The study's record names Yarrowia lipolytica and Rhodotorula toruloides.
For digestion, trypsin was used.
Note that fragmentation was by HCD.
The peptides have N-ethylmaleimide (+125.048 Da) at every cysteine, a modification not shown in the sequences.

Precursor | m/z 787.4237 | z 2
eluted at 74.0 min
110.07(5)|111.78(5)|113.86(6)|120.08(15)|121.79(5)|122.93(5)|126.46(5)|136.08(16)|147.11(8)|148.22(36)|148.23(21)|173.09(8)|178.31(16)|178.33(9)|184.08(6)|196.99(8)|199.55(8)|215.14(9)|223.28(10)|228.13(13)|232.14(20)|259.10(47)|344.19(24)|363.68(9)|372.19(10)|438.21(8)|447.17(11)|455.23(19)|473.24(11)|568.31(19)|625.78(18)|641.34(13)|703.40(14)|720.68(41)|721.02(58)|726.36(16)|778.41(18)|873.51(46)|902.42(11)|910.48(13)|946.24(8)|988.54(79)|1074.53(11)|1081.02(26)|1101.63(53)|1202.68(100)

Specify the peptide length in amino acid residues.
The peptide has 15 residues.

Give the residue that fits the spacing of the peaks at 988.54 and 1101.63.
The gap comes to 113.09. The residue that fits is leucine or isoleucine (L/I), residue mass 113.08.

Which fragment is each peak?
{"147.11": "y1", "703.40": "y6", "873.51": "y8", "988.54": "y9", "1101.63": "y10", "1202.68": "y11", "259.10": "b3", "372.19": "b4", "473.24": "b5", "455.23": "b5-H2O", "568.31": "b6-H2O", "344.19": "a4", "778.41": "prec-H2O++"}

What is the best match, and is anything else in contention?
#1 SGNITIDGIDINTLK, probability 0.99

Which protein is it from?
Putative ATP-binding cassette ABC transporter (FGENESH: predicted gene_6.318, A0A0K3CG85, Rhodotorula toruloides), residues 1528 to 1542; the same sequence is also encoded elsewhere (other genes: 1).

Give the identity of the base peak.
Identity of m/z 1202.68: y11 - the last 11 residues (TIDGIDINTLK), charge 1+.

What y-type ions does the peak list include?
y1, y6, y8, y9, y10 and y11.